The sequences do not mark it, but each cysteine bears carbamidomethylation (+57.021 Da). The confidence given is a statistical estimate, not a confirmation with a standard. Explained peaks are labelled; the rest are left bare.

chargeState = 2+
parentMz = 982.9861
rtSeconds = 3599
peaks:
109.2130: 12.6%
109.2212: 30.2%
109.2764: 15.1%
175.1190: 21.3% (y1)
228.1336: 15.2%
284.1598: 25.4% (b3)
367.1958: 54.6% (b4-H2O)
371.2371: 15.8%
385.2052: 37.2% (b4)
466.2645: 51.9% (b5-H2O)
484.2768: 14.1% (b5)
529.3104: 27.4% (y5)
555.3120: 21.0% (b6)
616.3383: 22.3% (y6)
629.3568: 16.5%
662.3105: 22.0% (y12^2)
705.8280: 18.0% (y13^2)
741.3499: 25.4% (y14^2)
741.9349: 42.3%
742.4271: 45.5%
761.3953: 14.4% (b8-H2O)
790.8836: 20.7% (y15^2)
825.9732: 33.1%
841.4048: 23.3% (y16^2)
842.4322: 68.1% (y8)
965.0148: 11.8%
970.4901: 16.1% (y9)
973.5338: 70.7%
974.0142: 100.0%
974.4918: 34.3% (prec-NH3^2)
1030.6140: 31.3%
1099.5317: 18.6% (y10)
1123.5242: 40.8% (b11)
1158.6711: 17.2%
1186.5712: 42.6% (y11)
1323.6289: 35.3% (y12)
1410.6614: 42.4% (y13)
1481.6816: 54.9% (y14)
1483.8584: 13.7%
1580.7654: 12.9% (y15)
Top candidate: (ac)-AAVTVASHSEQPESPGLSR (firm)
Mods: acetylation on the N-terminus
Calculated mass: 1963.9599 Da
Mass error: -1.2 ppm
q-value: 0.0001
Observed mass: 1963.958 Da
Order not shown by the fragments: A1-V3, P12-E13, P15-S18

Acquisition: Origin (species): Marchantia polymorpha. The sample: run type: fraction series; material: thallus with rhizoids; pooled conditions: Tak-1, Tak-2, Mpfer-1, Mpmri-1; extract: strong cation exchange fractionation; fraction: SCX fraction 5. Enzyme: trypsin. Instrument = Q Exactive Plus; fragmentation = HCD.